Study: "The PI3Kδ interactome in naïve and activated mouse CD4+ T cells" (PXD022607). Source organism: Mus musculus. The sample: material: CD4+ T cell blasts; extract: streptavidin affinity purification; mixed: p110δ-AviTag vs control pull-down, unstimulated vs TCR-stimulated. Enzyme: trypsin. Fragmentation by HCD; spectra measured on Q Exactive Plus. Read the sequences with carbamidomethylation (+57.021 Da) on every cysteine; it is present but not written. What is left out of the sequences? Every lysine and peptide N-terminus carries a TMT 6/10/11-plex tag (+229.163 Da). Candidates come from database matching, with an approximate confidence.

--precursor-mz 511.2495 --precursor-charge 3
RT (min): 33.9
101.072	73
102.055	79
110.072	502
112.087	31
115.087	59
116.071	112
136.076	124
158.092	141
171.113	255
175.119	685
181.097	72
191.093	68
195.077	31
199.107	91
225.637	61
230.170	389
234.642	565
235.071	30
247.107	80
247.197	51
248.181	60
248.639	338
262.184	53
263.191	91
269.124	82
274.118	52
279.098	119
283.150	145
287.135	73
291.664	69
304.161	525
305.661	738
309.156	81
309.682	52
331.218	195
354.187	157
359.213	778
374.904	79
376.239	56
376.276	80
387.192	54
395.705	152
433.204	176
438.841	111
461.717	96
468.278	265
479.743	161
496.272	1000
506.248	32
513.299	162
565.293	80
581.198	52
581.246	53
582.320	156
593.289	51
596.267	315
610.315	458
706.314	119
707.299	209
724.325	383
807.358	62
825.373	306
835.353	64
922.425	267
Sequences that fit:
1) EHNPTQYEER, confident, 99%
Formula: C62[13C]4H99N18[15N]O23
Theoretical neutral mass: 1530.7266 Da
Matched intensity: 77%
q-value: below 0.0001
Protein: Integrin-linked kinase-associated serine/threonine phosphatase 2C (Ilkap, Q8R0F6)
Position in protein: 259-268
Taxon: Mus musculus
Order not shown by the fragments: none
Peak assignments:
m/z 496.27: b2+
m/z 359.21: b1+
m/z 305.66: b3++
m/z 175.12: y1+
m/z 304.16: y2+
m/z 110.07: imm(H)
m/z 610.32: b3+
m/z 230.17: intact tag
m/z 724.33: y5+
m/z 248.64: b2++
m/z 596.27: y4+
m/z 825.37: y6+
m/z 922.43: y7+
m/z 468.28: a2+
m/z 171.11: internal PT-CO
m/z 707.30: y5-NH3+
m/z 331.22: a1+
m/z 433.20: y3+
m/z 354.19: b4++
m/z 582.32: a3+
m/z 395.71: b5-H2O++
m/z 158.09: y1-NH3+
m/z 136.08: imm(Y)
m/z 706.31: y5-H2O+
m/z 461.72: y7++
m/z 199.11: internal PT
m/z 102.06: imm(E)
m/z 101.07: imm(Q)
m/z 287.14: y2-NH3+
m/z 181.10: internal PT-H2O
m/z 807.36: y6-H2O+
m/z 593.29: b3-NH3+
m/z 112.09: imm(R-NH3)